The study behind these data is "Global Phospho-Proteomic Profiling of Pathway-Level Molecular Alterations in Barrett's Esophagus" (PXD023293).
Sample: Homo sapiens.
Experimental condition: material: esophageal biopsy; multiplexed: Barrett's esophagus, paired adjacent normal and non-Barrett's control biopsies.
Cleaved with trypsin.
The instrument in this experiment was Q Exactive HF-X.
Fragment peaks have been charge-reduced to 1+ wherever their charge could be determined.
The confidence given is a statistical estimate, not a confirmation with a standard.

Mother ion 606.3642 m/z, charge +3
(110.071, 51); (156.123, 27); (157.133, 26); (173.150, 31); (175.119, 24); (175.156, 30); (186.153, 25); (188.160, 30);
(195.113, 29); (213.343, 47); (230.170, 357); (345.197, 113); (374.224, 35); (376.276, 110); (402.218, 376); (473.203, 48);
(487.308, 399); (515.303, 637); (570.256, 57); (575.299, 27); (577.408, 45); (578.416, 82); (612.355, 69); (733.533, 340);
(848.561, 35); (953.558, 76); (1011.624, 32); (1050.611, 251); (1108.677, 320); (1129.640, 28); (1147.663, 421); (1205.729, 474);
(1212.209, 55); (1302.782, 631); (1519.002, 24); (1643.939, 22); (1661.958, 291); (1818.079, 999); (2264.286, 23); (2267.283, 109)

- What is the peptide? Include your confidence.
  [TMT6plex]-DGIPPPYDK[TMT6plex]K[TMT6plex], 99%

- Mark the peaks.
  195.11: internal-PP
230.17: whole tag
345.20: b1
374.22: a2
376.28: y1
402.22: b2
473.20: internal-PPYD
487.31: a3
515.30: b3
570.26: internal-PPPYD
612.36: b4
733.53: y2
848.56: y3
1011.62: y4
1108.68: y5
1205.73: y6
1302.78: y7

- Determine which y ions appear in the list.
  y1, y2, y3, y4, y5, y6 and y7.

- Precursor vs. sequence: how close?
  Since the calculated m/z is 606.3640, the error works out to +0.2 ppm.

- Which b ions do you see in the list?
  b1, b2, b3 and b4.

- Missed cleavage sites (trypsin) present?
  The missed-cleavage count is 1, with no cut after K9.